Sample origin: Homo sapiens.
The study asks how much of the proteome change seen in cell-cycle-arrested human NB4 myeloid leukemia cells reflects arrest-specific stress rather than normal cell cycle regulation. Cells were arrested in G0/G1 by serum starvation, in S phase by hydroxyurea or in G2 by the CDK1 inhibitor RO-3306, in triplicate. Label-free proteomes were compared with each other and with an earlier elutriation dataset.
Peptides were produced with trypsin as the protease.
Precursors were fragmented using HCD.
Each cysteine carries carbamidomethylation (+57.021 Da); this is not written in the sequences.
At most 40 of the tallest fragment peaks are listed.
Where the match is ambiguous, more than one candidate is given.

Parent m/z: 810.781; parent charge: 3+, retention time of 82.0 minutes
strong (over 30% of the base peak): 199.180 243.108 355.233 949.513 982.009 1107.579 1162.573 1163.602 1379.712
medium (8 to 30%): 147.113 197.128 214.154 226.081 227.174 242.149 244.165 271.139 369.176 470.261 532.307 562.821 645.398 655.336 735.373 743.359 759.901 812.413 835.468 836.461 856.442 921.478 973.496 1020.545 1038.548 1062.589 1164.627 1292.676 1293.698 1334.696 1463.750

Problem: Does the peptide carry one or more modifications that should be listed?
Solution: Modified: yes (deamidation on Q20).

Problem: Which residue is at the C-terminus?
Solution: K, lysine.

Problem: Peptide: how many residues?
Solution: 22 residues in total.

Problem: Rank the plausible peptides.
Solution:
* LLQLPSTTIENISVSVHQPQ(deam)PK (prob. 95%)

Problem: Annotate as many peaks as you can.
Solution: 147.113 [y1], 199.180 [a2], 214.154 [internal LQ-CO], 227.174 [b2], 242.149 [internal LQ], 244.165 [y2], 355.233 [b3], 470.261 [y4], 735.373 [y6], 921.478 [y8], 973.496 [y18-NH3(2+)], 982.009 [y18(2+)], 1020.545 [y9], 1038.548 [y19(2+)], 1107.579 [y10], 1334.696 [y12], 1463.750 [y13]

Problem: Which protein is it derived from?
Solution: Ubiquitin-associated protein 2 (UBAP2, Q5T6F2), residues 480 to 501.